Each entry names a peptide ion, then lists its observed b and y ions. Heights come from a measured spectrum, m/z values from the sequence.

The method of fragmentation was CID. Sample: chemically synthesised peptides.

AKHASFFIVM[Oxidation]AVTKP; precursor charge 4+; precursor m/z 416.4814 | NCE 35
> 136.75: 1 b4^3
> 165.76: 1 b5^3
> 169.10: 1 b3^2
> 173.11: 20 y3^2
> 200.14: 1 b2
> 204.62: 1 b4^2
> 222.64: 4 y4^2
> 244.17: 2 y2
> 248.14: 1 b5^2
> 258.16: 4 y5^2
> 331.68: 25 y6^2
> 334.52: 4 b9^3
> 337.20: 1 b3
> 345.21: 36 y3
> 381.21: 4 y7^2
> 383.54: 100 b10^3
> 395.21: 4 b7^2
> 407.21: 17 b11^3
> 437.76: 2 y8^2
> 440.24: 15 b12^3
> 444.28: 15 y4
> 451.75: 25 b8^2
> 473.92: 4 b13^3
> 488.60: 2 y13^3
> 501.28: 61 b9^2
> 515.32: 36 y5
> 516.62: 15 b14^3
> 531.29: 1 y14^3
> 574.80: 32 b10^2
> 584.83: 2 y10^2
> 610.32: 34 b11^2
> 628.34: 1 y11^2
> 642.34: 1 b6
> 659.85: 4 b12^2
> 662.35: 8 y6
> 710.38: 8 b13^2
> 732.39: 1 y13^2
> 761.42: 1 y7
> 774.42: 1 b14^2
> 789.40: 1 b7
> 874.51: 1 y8
> 902.49: 1 b8
> 1001.56: 1 b9
> 1021.58: 1 y9
> 1148.59: 1 b10

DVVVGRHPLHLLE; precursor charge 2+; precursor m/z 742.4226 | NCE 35
> 215.10: 2 b2
> 261.14: 2 y2
> 313.68: 1 b6^2
> 314.17: 4 b3
> 361.22: 1 y6^2
> 374.23: 1 y3
> 382.21: 1 b7^2
> 413.24: 2 b4
> 430.74: 1 b8^2
> 470.26: 2 b5
> 487.28: 2 b9^2
> 507.80: 1 y8^2
> 511.29: 15 y4
> 536.31: 2 y9^2
> 555.81: 69 b10^2
> 585.84: 11 y10^2
> 612.35: 100 b11^2
> 624.37: 3 y5
> 626.36: 21 b6
> 635.37: 15 y11^2
> 668.90: 73 b12^2
> 684.91: 25 y12^2
> 721.42: 25 y6
> 763.42: 30 b7
> 858.48: 7 y7
> 860.47: 3 b8
> 973.56: 35 b9
> 1014.58: 2 y8
> 1071.61: 15 y9
> 1110.62: 6 b10
> 1170.67: 6 y10
> 1223.70: 2 b11
> 1269.74: 1 y11
> 1336.78: 1 b12
> 1368.81: 1 y12

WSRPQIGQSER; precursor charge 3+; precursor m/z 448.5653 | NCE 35
> 175.12: 5 y1
> 196.10: 1 y3^2
> 215.61: 1 b3^2
> 260.13: 2 y4^2
> 264.14: 1 b4^2
> 274.12: 4 b2
> 288.64: 6 y5^2
> 304.16: 3 y2
> 328.17: 6 b5^2
> 345.18: 6 y6^2
> 384.71: 22 b6^2
> 391.19: 18 y3
> 409.21: 1 y7^2
> 413.22: 21 b7^2
> 430.22: 5 b3
> 457.74: 4 y8^2
> 477.25: 8 b8^2
> 519.25: 21 y4
> 527.27: 2 b4
> 535.79: 26 y9^2
> 576.27: 33 y5
> 579.30: 100 y10^2
> 585.29: 3 b10^2
> 655.33: 7 b5
> 689.36: 4 y6
> 768.42: 3 b6
> 817.42: 1 y7
> 825.44: 1 b7
> 914.47: 1 y8
> 953.50: 1 b8

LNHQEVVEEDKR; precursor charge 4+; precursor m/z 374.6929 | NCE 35
> 152.11: 8 y2^2
> 175.12: 21 y1
> 183.10: 5 y4^3
> 183.10: 5 b3^2
> 209.62: 20 y3^2
> 226.11: 1 y5^3
> 228.13: 4 b2
> 247.13: 4 b4^2
> 259.14: 6 y6^3
> 274.15: 5 y4^2
> 292.16: 3 y7^3
> 303.21: 14 y2
> 311.65: 8 b5^2
> 335.17: 1 y8^3
> 338.67: 28 y5^2
> 361.19: 7 b6^2
> 365.19: 10 b3
> 388.20: 58 y6^2
> 410.72: 4 b7^2
> 418.24: 2 y3
> 423.55: 26 y10^3
> 437.74: 34 y7^2
> 441.22: 1 b11^3
> 461.56: 100 y11^3
> 475.24: 3 b8^2
> 493.25: 7 b4
> 502.26: 8 y8^2
> 539.76: 3 b9^2
> 547.28: 5 y4
> 566.29: 4 y9^2
> 622.29: 3 b5
> 676.33: 5 y5
> 721.36: 2 b6
> 775.39: 1 y6
> 820.43: 2 b7
> 949.47: 1 b8

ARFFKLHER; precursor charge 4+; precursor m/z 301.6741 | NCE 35
> 114.58: 3 b2^2
> 152.58: 1 y2^2
> 175.12: 47 y1
> 185.44: 3 y4^3
> 188.11: 1 b3^2
> 217.46: 1 b5^3
> 221.11: 30 y3^2
> 228.14: 40 y5^3
> 228.15: 40 b2
> 255.16: 1 b6^3
> 277.66: 73 y4^2
> 304.16: 16 y2
> 325.69: 2 b5^2
> 326.18: 53 y7^3
> 341.70: 78 y5^2
> 343.86: 11 b8^3
> 375.21: 45 b3
> 378.22: 100 y8^3
> 382.23: 15 b6^2
> 415.24: 43 y6^2
> 441.22: 32 y3
> 450.76: 23 b7^2
> 488.77: 16 y7^2
> 515.29: 1 b8^2
> 522.28: 12 b4
> 554.30: 15 y4
> 650.38: 1 b5
> 682.40: 1 y5
> 763.46: 1 b6
> 829.47: 1 y6

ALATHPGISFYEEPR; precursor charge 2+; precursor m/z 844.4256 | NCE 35
> 256.17: 1 b3
> 272.17: 7 y2
> 357.21: 1 b4
> 381.22: 1 b8^2
> 401.21: 2 y3
> 464.21: 1 y7^2
> 494.27: 15 b5
> 498.27: 1 b10^2
> 530.26: 1 y4
> 549.27: 1 y9^2
> 591.32: 1 b6
> 597.79: 3 y10^2
> 648.35: 1 b7
> 666.32: 7 y11^2
> 693.32: 3 y5
> 716.85: 5 y12^2
> 752.36: 9 y13^2
> 757.37: 1 b14^2
> 761.43: 5 b8
> 808.91: 2 y14^2
> 840.39: 1 y6
> 848.46: 1 b9
> 927.42: 11 y7
> 995.53: 1 b10
> 1040.50: 3 y8
> 1097.53: 8 y9
> 1158.59: 3 b11
> 1194.58: 100 y10
> 1287.64: 4 b12
> 1331.64: 6 y11
> 1416.68: 13 b13
> 1432.69: 1 y12
> 1503.72: 1 y13
> 1513.73: 1 b14